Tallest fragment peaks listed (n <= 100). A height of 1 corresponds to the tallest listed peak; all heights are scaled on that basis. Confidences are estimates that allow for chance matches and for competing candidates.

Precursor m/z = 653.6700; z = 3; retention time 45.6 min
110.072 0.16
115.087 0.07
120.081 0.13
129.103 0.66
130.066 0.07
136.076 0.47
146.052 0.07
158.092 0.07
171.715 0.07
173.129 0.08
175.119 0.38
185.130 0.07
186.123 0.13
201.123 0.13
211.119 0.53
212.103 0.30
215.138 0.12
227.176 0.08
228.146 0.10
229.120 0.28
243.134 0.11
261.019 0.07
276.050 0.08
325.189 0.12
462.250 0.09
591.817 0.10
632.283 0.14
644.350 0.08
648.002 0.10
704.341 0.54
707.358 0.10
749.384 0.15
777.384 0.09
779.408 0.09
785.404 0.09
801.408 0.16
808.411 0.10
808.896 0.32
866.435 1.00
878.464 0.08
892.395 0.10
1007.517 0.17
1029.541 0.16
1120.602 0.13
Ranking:
1) ARPNIPVYRDWEMVGR (90%)
Share of listed intensity explained: 55%
Cleavages seen: 7 of 15
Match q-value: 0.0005
Species: Homo sapiens
Precursor neutral mass: 1957.988 Da
Order not fixed by the main ion series: A1-R2, P3-I5, V7-R9, W11-E12, M13-G15
Fragment assignments: 866.435 (y14(2+)) | 704.341 (y11(2+)) | 211.119 (b2-17) | 136.076 (immonium Y) | 175.119 (y1) | 808.896 (y13-18(2+)) | 212.103 (int(PN)) | 749.384 (b12(2+)) | 325.189 (b6(2+)) | 892.395 (y7) | 591.817 (b10(2+)) | 228.146 (b2) | 648.002 (precursor-17(3+)) | 777.384 (y6) | 462.250 (y4) | 158.092 (y1-17)

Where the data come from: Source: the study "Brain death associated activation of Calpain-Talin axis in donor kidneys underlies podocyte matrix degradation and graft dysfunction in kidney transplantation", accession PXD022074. The biological material was derived from Homo sapiens. The protein sample was treated with trypsin for digestion. Acquisition instrument: Q Exactive HF.